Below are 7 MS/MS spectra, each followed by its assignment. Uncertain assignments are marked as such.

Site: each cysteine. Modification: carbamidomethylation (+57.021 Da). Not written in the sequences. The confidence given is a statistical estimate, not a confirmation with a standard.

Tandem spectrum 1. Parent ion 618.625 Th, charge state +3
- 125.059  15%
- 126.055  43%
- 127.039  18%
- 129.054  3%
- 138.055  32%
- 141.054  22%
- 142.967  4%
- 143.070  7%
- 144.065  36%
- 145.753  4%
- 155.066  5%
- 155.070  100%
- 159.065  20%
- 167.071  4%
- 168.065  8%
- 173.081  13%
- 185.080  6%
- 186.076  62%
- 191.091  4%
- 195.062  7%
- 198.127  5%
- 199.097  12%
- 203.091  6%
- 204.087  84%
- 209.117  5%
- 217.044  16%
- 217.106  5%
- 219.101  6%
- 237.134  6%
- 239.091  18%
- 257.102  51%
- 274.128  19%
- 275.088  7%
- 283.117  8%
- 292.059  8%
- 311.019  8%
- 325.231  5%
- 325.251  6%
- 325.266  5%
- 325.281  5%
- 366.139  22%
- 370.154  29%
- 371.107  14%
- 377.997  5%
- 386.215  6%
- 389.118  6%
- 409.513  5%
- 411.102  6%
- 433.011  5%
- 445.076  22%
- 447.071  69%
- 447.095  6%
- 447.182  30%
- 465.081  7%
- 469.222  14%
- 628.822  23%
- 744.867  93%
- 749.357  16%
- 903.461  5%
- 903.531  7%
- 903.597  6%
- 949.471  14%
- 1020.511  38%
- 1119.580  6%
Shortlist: {"TMHVATVFTDGGPR with O-linked sugar of composition HexNAc1Hex1 (+365.132 Da) (unlocalised)": "fairly high, 90%"}
Identified fragments:
- 125.059  15% "n/a"
- 126.055  43% "n/a"
- 127.039  18% "n/a"
- 129.054  3% "n/a"
- 138.055  32% "oxonium HexNAc fragment"
- 141.054  22% "n/a"
- 142.967  4% "n/a"
- 143.070  7% "n/a"
- 144.065  36% "oxonium HexNAc fragment"
- 145.753  4% "n/a"
- 155.066  5% "n/a"
- 155.070  100% "n/a"
- 159.065  20% "n/a"
- 167.071  4% "n/a"
- 168.065  8% "oxonium HexNAc-2H2O"
- 173.081  13% "n/a"
- 185.080  6% "n/a"
- 186.076  62% "oxonium HexNAc-H2O"
- 191.091  4% "n/a"
- 195.062  7% "n/a"
- 198.127  5% "n/a"
- 199.097  12% "n/a"
- 203.091  6% "n/a"
- 204.087  84% "oxonium HexNAc"
- 209.117  5% "n/a"
- 217.044  16% "n/a"
- 217.106  5% "n/a"
- 219.101  6% "n/a"
- 237.134  6% "int HV"
- 239.091  18% "n/a"
- 257.102  51% "n/a"
- 274.128  19% "n/a"
- 275.088  7% "n/a"
- 283.117  8% "n/a"
- 292.059  8% "n/a"
- 311.019  8% "n/a"
- 325.231  5% "n/a"
- 325.251  6% "n/a"
- 325.266  5% "n/a"
- 325.281  5% "n/a"
- 366.139  22% "oxonium HexHexNAc"
- 370.154  29% "b3"
- 371.107  14% "n/a"
- 377.997  5% "n/a"
- 386.215  6% "y4"
- 389.118  6% "n/a"
- 409.513  5% "n/a"
- 411.102  6% "n/a"
- 433.011  5% "n/a"
- 445.076  22% "n/a"
- 447.071  69% "n/a"
- 447.095  6% "n/a"
- 447.182  30% "n/a"
- 465.081  7% "n/a"
- 469.222  14% "b4"
- 628.822  23% "y12 2+"
- 744.867  93% "Y0 2+"
- 749.357  16% "y7"
- 903.461  5% "n/a"
- 903.531  7% "n/a"
- 903.597  6% "n/a"
- 949.471  14% "y9"
- 1020.511  38% "y10"
- 1119.580  6% "y11"

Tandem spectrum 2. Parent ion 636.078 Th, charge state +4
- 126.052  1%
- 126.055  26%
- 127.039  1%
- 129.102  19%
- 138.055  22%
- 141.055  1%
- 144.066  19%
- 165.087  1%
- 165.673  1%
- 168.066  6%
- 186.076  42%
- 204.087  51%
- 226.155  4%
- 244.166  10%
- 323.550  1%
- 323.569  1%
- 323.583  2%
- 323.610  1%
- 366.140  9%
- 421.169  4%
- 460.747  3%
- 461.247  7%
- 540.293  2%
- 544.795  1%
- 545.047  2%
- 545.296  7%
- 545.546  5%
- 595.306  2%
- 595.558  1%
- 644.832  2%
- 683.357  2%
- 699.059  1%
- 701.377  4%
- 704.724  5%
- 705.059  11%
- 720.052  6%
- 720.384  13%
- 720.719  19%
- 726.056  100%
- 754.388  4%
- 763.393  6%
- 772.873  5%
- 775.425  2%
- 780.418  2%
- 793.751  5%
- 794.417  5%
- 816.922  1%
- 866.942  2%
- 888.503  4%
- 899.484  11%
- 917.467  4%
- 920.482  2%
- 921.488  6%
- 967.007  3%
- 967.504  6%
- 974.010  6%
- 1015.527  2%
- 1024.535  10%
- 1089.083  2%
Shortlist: {"KTITTTEIM[+15.9949]NKPEETAKPK with O-linked sugar of composition HexNAc1Hex1 (+365.132 Da); the site is not settled": "fairly high, 90%"}
Identified fragments:
- 126.052  1% "n/a"
- 126.055  26% "n/a"
- 127.039  1% "n/a"
- 129.102  19% "y1-H2O"
- 138.055  22% "oxonium HexNAc fragment"
- 141.055  1% "n/a"
- 144.066  19% "oxonium HexNAc fragment"
- 165.087  1% "n/a"
- 165.673  1% "n/a"
- 168.066  6% "oxonium HexNAc-2H2O"
- 186.076  42% "oxonium HexNAc-H2O"
- 204.087  51% "oxonium HexNAc"
- 226.155  4% "y2-H2O"
- 244.166  10% "y2"
- 323.550  1% "n/a"
- 323.569  1% "n/a"
- 323.583  2% "n/a"
- 323.610  1% "n/a"
- 366.140  9% "oxonium HexHexNAc"
- 421.169  4% "n/a"
- 460.747  3% "n/a"
- 461.247  7% "n/a"
- 540.293  2% "n/a"
- 544.795  1% "Y0 4+"
- 545.047  2% "Y0 4+ M+1"
- 545.296  7% "n/a"
- 545.546  5% "n/a"
- 595.306  2% "n/a"
- 595.558  1% "Y1 4+"
- 644.832  2% "y11 2+"
- 683.357  2% "y18 3+"
- 699.059  1% "n/a"
- 701.377  4% "y12 2+"
- 704.724  5% "n/a"
- 705.059  11% "n/a"
- 720.052  6% "n/a"
- 720.384  13% "n/a"
- 720.719  19% "n/a"
- 726.056  100% "Y0 3+"
- 754.388  4% "n/a"
- 763.393  6% "n/a"
- 772.873  5% "n/a"
- 775.425  2% "b7"
- 780.418  2% "n/a"
- 793.751  5% "Y1 3+"
- 794.417  5% "n/a"
- 816.922  1% "n/a"
- 866.942  2% "y15 2+"
- 888.503  4% "b8"
- 899.484  11% "y8"
- 917.467  4% "y16 2+"
- 920.482  2% "n/a"
- 921.488  6% "n/a"
- 967.007  3% "b17 2+"
- 967.504  6% "b17 2+ M+1"
- 974.010  6% "y17 2+"
- 1015.527  2% "b18 2+"
- 1024.535  10% "y18 2+"
- 1089.083  2% "n/a"

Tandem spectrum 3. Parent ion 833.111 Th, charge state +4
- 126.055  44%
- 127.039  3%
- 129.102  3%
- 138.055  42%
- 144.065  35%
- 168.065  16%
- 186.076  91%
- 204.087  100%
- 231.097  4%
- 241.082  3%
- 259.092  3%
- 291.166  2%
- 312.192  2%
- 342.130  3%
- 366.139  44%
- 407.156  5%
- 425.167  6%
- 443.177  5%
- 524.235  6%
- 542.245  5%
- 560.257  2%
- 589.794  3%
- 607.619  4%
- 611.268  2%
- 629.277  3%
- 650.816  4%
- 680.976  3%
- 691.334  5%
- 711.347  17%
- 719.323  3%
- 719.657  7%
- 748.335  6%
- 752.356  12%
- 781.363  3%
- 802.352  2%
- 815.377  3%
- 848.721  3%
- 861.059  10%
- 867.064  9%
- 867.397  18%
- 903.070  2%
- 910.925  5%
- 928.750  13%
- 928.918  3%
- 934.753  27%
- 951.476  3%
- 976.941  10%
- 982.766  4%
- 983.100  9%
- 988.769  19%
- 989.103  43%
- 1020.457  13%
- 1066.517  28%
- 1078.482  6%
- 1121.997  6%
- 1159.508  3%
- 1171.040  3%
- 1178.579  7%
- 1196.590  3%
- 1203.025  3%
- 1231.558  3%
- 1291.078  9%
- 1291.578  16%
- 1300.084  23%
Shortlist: unknown

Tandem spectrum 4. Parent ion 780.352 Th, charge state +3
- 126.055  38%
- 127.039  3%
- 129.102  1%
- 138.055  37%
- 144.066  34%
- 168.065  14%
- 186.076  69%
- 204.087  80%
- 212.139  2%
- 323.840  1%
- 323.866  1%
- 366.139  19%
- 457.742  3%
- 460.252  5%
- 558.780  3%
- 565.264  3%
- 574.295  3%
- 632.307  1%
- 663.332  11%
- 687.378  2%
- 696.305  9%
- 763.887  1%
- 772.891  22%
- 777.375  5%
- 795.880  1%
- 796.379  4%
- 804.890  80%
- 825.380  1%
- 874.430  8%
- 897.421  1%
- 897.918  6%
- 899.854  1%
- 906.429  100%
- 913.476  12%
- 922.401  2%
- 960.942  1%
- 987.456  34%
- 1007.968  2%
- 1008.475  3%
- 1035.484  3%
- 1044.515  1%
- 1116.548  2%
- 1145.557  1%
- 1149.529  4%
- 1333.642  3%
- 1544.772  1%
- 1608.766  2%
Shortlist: {"KM[+15.9949]TSTMPELNPTSR, carrying O-linked sugar of composition HexNAc2Hex2 (+730.264 Da) at an undetermined site": "fairly high, 90%"}
Identified fragments:
- 126.055  38% "n/a"
- 127.039  3% "n/a"
- 129.102  1% "n/a"
- 138.055  37% "oxonium HexNAc fragment"
- 144.066  34% "oxonium HexNAc fragment"
- 168.065  14% "oxonium HexNAc-2H2O"
- 186.076  69% "oxonium HexNAc-H2O"
- 204.087  80% "oxonium HexNAc"
- 212.139  2% "b2-CH4SO"
- 323.840  1% "n/a"
- 323.866  1% "n/a"
- 366.139  19% "oxonium HexHexNAc"
- 457.742  3% "n/a"
- 460.252  5% "y4"
- 558.780  3% "n/a"
- 565.264  3% "b5"
- 574.295  3% "y5"
- 632.307  1% "b6-CH4SO"
- 663.332  11% "n/a"
- 687.378  2% "y6"
- 696.305  9% "b6"
- 763.887  1% "n/a"
- 772.891  22% "n/a"
- 777.375  5% "n/a"
- 795.880  1% "n/a"
- 796.379  4% "n/a"
- 804.890  80% "Y0 2+"
- 825.380  1% "n/a"
- 874.430  8% "n/a"
- 897.421  1% "n/a"
- 897.918  6% "n/a"
- 899.854  1% "n/a"
- 906.429  100% "Y1 2+"
- 913.476  12% "y8"
- 922.401  2% "b8"
- 960.942  1% "n/a"
- 987.456  34% "n/a"
- 1007.968  2% "n/a"
- 1008.475  3% "n/a"
- 1035.484  3% "b9"
- 1044.515  1% "y9"
- 1116.548  2% "n/a"
- 1145.557  1% "y10"
- 1149.529  4% "b10"
- 1333.642  3% "y12"
- 1544.772  1% "n/a"
- 1608.766  2% "Y0"

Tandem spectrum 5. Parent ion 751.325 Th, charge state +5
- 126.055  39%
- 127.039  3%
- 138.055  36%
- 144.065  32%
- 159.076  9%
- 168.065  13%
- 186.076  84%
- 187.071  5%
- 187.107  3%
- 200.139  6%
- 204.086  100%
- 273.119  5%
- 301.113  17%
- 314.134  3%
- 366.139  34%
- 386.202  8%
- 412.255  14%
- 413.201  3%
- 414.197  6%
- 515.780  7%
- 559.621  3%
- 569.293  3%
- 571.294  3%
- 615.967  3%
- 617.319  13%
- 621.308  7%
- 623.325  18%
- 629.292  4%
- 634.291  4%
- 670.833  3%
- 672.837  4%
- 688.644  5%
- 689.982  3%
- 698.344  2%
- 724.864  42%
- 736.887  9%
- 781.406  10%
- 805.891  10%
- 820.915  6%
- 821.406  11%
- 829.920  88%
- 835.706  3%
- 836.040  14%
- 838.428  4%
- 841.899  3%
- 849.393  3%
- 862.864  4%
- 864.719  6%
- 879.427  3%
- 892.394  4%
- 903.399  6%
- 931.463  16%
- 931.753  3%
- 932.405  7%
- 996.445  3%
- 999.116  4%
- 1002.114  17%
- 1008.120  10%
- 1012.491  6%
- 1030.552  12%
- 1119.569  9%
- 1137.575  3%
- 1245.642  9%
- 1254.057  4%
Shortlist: {"DANISQPETTKEGLR plus an N-glycan near 2093 Da; its composition is open, taking the precursor as the M+1 isotope peak": "fairly high, 90%"}
Identified fragments:
- 126.055  39% "n/a"
- 127.039  3% "n/a"
- 138.055  36% "oxonium HexNAc fragment"
- 144.065  32% "oxonium HexNAc fragment"
- 159.076  9% "a2"
- 168.065  13% "oxonium HexNAc-2H2O"
- 186.076  84% "oxonium HexNAc-H2O"
- 187.071  5% "b2"
- 187.107  3% "n/a"
- 200.139  6% "n/a"
- 204.086  100% "oxonium HexNAc"
- 273.119  5% "a3"
- 301.113  17% "b3"
- 314.134  3% "n/a"
- 366.139  34% "oxonium HexHexNAc"
- 386.202  8% "a4"
- 412.255  14% "n/a"
- 413.201  3% "n/a"
- 414.197  6% "b4"
- 515.780  7% "y9 2+"
- 559.621  3% "n/a"
- 569.293  3% "n/a"
- 571.294  3% "y10-NH3 2+"
- 615.967  3% "n/a"
- 617.319  13% "n/a"
- 621.308  7% "Y1 3+"
- 623.325  18% "y11 2+"
- 629.292  4% "b6"
- 634.291  4% "n/a"
- 670.833  3% "n/a"
- 672.837  4% "n/a"
- 688.644  5% "n/a"
- 689.982  3% "n/a"
- 698.344  2% "n/a"
- 724.864  42% "n/a"
- 736.887  9% "y13 2+"
- 781.406  10% "n/a"
- 805.891  10% "n/a"
- 820.915  6% "n/a"
- 821.406  11% "n/a"
- 829.920  88% "Y0 2+"
- 835.706  3% "n/a"
- 836.040  14% "n/a"
- 838.428  4% "n/a"
- 841.899  3% "n/a"
- 849.393  3% "n/a"
- 862.864  4% "n/a"
- 864.719  6% "n/a"
- 879.427  3% "n/a"
- 892.394  4% "n/a"
- 903.399  6% "n/a"
- 931.463  16% "Y1 2+"
- 931.753  3% "n/a"
- 932.405  7% "n/a"
- 996.445  3% "n/a"
- 999.116  4% "n/a"
- 1002.114  17% "n/a"
- 1008.120  10% "n/a"
- 1012.491  6% "n/a"
- 1030.552  12% "y9"
- 1119.569  9% "n/a"
- 1137.575  3% "n/a"
- 1245.642  9% "y11"
- 1254.057  4% "n/a"

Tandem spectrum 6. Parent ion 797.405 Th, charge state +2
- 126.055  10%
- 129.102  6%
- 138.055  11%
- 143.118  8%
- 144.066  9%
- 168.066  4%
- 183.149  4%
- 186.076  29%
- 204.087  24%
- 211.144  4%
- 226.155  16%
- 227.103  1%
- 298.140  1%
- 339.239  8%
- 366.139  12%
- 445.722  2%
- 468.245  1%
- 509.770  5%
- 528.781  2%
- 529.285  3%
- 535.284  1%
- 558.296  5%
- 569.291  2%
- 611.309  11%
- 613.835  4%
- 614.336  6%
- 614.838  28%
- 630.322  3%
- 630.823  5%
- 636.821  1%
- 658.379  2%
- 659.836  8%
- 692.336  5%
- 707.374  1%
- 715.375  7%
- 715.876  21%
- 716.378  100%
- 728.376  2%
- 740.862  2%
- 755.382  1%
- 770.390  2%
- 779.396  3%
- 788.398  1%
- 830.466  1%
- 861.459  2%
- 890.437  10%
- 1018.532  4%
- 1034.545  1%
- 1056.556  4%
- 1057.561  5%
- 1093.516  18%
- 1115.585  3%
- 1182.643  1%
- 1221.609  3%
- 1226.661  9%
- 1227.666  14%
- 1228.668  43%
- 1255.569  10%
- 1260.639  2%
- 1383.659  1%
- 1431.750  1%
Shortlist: no peptide assigned

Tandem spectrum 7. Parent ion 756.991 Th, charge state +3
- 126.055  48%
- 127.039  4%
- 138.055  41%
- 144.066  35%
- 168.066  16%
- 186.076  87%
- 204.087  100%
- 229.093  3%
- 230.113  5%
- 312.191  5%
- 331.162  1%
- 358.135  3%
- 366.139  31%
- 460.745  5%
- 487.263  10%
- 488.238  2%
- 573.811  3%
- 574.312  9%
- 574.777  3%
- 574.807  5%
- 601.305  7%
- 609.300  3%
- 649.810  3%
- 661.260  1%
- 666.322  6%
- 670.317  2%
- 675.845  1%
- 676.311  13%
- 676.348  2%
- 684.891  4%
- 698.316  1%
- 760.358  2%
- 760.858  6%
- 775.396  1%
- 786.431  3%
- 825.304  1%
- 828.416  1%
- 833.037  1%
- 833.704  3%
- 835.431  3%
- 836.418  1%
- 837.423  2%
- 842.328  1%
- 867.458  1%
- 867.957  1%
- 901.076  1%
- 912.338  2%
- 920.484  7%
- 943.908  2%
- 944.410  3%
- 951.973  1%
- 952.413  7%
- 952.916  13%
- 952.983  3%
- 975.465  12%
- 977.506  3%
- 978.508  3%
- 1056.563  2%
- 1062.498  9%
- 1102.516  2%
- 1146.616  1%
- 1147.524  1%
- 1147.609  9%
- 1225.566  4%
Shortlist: {"NNEGTYYSPNYNPQSR and O-linked sugar of composition HexNAc1Hex1 (+365.132 Da), position not fixed by the fragments": "fairly high, 90%"}
Identified fragments:
- 126.055  48% "n/a"
- 127.039  4% "n/a"
- 138.055  41% "oxonium HexNAc fragment"
- 144.066  35% "oxonium HexNAc fragment"
- 168.066  16% "oxonium HexNAc-2H2O"
- 186.076  87% "oxonium HexNAc-H2O"
- 204.087  100% "oxonium HexNAc"
- 229.093  3% "b2"
- 230.113  5% "n/a"
- 312.191  5% "n/a"
- 331.162  1% "n/a"
- 358.135  3% "b3"
- 366.139  31% "oxonium HexHexNAc"
- 460.745  5% "n/a"
- 487.263  10% "y4"
- 488.238  2% "y8 2+"
- 573.811  3% "n/a"
- 574.312  9% "n/a"
- 574.777  3% "n/a"
- 574.807  5% "n/a"
- 601.305  7% "y5"
- 609.300  3% "n/a"
- 649.810  3% "n/a"
- 661.260  1% "b6-H2O"
- 666.322  6% "n/a"
- 670.317  2% "n/a"
- 675.845  1% "n/a"
- 676.311  13% "n/a"
- 676.348  2% "n/a"
- 684.891  4% "n/a"
- 698.316  1% "n/a"
- 760.358  2% "n/a"
- 760.858  6% "n/a"
- 775.396  1% "n/a"
- 786.431  3% "n/a"
- 825.304  1% "b7-NH3"
- 828.416  1% "n/a"
- 833.037  1% "n/a"
- 833.704  3% "n/a"
- 835.431  3% "n/a"
- 836.418  1% "n/a"
- 837.423  2% "n/a"
- 842.328  1% "b7"
- 867.458  1% "n/a"
- 867.957  1% "n/a"
- 901.076  1% "n/a"
- 912.338  2% "b8-NH3"
- 920.484  7% "n/a"
- 943.908  2% "n/a"
- 944.410  3% "n/a"
- 951.973  1% "n/a"
- 952.413  7% "Y0 2+"
- 952.916  13% "Y0 2+ M+1"
- 952.983  3% "n/a"
- 975.465  12% "y8"
- 977.506  3% "n/a"
- 978.508  3% "n/a"
- 1056.563  2% "n/a"
- 1062.498  9% "y9"
- 1102.516  2% "n/a"
- 1146.616  1% "n/a"
- 1147.524  1% "n/a"
- 1147.609  9% "n/a"
- 1225.566  4% "y10"

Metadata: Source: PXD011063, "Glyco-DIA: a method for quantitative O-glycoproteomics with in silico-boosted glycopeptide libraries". Species sampled: Homo sapiens. Sample conditions: material: serum; depletion: top 12 abundant proteins depleted; extract: Jacalin lectin enrichment (T/Tn glycopeptides), high-pH fractionated. The protease used was trypsin. Data were collected with HCD fragmentation on Orbitrap Fusion.